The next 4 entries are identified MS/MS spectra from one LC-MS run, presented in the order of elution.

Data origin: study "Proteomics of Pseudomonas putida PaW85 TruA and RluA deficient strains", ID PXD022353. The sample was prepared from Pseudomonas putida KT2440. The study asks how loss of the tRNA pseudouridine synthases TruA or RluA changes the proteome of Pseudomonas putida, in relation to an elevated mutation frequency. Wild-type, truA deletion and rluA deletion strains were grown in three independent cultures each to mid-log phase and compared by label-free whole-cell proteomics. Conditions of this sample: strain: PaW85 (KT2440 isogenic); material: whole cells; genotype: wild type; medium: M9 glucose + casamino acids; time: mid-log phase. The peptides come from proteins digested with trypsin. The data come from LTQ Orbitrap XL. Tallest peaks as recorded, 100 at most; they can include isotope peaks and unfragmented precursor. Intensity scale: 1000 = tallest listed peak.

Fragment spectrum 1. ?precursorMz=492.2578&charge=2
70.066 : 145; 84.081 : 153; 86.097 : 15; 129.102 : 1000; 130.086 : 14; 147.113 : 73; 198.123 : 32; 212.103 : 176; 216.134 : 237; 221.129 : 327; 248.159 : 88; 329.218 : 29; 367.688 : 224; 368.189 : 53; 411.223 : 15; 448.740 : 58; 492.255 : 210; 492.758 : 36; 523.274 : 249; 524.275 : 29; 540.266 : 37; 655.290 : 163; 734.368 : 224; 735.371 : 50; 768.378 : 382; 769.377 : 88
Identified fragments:
84.081  imm(K-NH3)
86.097  imm(L/I)
129.102  y1-H2O
130.086  y1-NH3
147.113  y1
198.123  b2-H2O
216.134  b2
248.159  y2
329.218  b3
411.223  y3
448.740  y7^2
492.255  parent^2
492.758  parent^2 13C
540.266  y4
655.290  y5
768.378  y6
769.377  y6 13C
Likeliest peptide: SKIDEYTK - 0.99
Modified residues: none; Monoisotopic mass: 982.4971 Da; Error: +4.0 ppm; Share of listed intensity explained: 64%; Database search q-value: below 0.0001; Order not shown by the fragments: none

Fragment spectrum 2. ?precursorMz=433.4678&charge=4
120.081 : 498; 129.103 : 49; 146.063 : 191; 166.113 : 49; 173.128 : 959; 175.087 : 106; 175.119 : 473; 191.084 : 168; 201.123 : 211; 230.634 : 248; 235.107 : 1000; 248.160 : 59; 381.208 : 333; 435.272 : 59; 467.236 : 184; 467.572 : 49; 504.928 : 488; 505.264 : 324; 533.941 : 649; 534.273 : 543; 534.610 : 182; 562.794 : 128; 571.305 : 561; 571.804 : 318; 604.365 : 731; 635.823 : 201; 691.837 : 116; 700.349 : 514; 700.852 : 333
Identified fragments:
166.113  y2^2
173.128  internal-SL-CO
175.119  y1
191.084  a2
201.123  internal-SL
230.634  y3^2
381.208  y9^3
467.236  y11^3
467.572  y11^3 13C
504.928  y12^3
505.264  y12^3 13C
533.941  y13^3
534.273  y13^3 13C
534.610  y13^3 13C2
562.794  y9-NH3^2
571.305  y9^2
571.804  y9^2 13C
635.823  y10^2
691.837  y11-NH3^2
700.349  y11^2
700.852  y11^2 13C
Likeliest peptide: MSLEEPGRLEEERR - 0.99
Modified residues: none; Monoisotopic mass: 1729.8417 Da; Error: +0.2 ppm; Share of listed intensity explained: 72%; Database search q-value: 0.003; Order not shown by the fragments: P6-E11

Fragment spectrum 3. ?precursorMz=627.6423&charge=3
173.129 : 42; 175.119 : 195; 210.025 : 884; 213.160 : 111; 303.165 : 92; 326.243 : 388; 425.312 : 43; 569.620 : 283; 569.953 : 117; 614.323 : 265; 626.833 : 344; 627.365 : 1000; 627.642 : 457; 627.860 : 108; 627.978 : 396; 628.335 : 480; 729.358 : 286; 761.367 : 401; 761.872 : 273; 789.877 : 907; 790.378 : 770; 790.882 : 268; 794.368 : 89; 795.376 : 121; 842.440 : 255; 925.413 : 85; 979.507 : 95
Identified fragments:
175.119  y1
303.165  b3
569.620  y14^3
569.953  y14^3 13C
614.323  y4
627.642  parent^3
627.978  parent^3 13C
729.358  y5
761.367  y12^2
761.872  y12^2 13C
789.877  y13^2
790.378  y13^2 13C
790.882  y13^2 13C2
842.440  y6
979.507  y7
Likeliest peptide: SSKGPSTQEHLDYYLR - 0.90
Modified residues: none; Monoisotopic mass: 1879.9064 Da; Error: -0.7 ppm; Share of listed intensity explained: 58%; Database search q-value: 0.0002; Order not shown by the fragments: P5-E9, Y13-L15

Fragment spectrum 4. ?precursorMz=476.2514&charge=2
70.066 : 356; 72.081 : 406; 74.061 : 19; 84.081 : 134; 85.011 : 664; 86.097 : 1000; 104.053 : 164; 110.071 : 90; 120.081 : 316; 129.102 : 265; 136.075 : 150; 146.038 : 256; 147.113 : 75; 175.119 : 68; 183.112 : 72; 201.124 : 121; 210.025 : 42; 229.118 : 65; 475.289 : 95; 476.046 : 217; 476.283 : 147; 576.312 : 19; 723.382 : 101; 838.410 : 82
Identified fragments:
72.081  imm(V)
84.081  imm(K-NH3)
86.097  imm(L/I)
104.053  imm(M)
120.081  imm(F)
129.102  y1-H2O
147.113  y1
201.124  a2
229.118  b2
576.312  y5
723.382  y6
838.410  y7
Likeliest peptide: LDFVQMAK - 0.99
Modified residues: none; Monoisotopic mass: 950.4895 Da; Error: -1.4 ppm; Share of listed intensity explained: 56%; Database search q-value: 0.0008; Order not shown by the fragments: V4-A7